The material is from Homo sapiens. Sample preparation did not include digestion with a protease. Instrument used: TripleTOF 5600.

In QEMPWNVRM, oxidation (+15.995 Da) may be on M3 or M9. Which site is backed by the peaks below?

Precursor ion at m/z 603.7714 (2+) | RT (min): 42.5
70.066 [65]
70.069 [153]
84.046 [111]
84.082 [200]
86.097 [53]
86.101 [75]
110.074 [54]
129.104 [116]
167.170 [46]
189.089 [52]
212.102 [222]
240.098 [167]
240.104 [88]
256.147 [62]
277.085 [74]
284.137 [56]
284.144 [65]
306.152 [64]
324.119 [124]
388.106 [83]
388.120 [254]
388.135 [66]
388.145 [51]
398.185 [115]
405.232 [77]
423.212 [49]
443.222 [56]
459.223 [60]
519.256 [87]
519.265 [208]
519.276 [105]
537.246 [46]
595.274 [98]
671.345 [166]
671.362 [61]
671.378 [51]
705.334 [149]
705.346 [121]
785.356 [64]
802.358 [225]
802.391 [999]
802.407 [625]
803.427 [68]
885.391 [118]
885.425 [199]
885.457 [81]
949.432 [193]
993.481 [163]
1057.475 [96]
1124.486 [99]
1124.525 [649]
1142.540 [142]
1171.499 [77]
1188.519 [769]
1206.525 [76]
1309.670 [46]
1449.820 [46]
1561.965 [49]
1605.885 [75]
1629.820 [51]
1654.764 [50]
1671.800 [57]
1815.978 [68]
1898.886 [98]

The observation of y4 at 519.276, y5 at 705.346 and y6 at 802.407 is consistent with M3 and inconsistent with M9. With the modification at M3, the peptide reads QEM[Oxidation]PWNVRM.

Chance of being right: 99%
Fragment annotation:
| m/z | ion |
|---|---|
| 405.232 | y3 |
| 519.276 | y4 |
| 705.346 | y5 |
| 802.407 | y6 |
| 949.432 | y7 |
| 1057.475 | b8 |
| 240.098 | b2-H2O |
| 388.120 | b3-NH3 |
| 70.066 | P immonium |